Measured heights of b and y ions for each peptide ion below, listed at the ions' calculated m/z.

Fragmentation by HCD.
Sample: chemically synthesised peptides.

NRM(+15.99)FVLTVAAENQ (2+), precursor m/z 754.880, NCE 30
(147.076,100) = y1
(261.119,90) = y2
(977.524,67) = b8
(1048.561,58) = b9
(524.784,48) = b9^2+
(1248.641,46) = b11
(777.408,41) = b6
(878.455,40) = b7
(1119.598,39) = b10
(489.266,35) = b8^2+
(664.324,35) = b5
(439.731,20) = b7^2+
(390.162,18) = y3
(1362.683,17) = b12
(461.199,16) = y4
(532.236,16) = y5
(1091.573,12) = y10
(565.255,8) = b4
(631.305,7) = y6
(418.187,6) = b3

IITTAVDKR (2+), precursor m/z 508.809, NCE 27
(790.442,100) = y7
(395.725,40) = y7^2+
(227.175,31) = b2
(303.214,28) = y2
(689.394,21) = y6
(452.267,17) = y8^2+
(588.346,11) = y5
(500.308,9) = b5
(517.309,8) = y4
(328.223,6) = b3
(903.526,6) = y8
(175.119,4) = y1
(714.403,4) = b7
(345.201,3) = y6^2+
(418.241,3) = y3
(294.677,1) = y5^2+
(599.376,1) = b6

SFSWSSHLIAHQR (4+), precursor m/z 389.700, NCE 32
(624.358,100) = y5
(511.274,77) = y4
(737.442,68) = y6
(524.786,40) = y9^2+
(437.754,39) = y7^2+
(175.119,29) = y1
(440.236,29) = y3
(303.178,23) = y2
(235.108,15) = b2
(481.270,14) = y8^2+
(220.622,8) = y3^2+
(874.501,7) = y7
(256.140,6) = y4^2+
(617.826,4) = y10^2+
(441.230,3) = y11^3+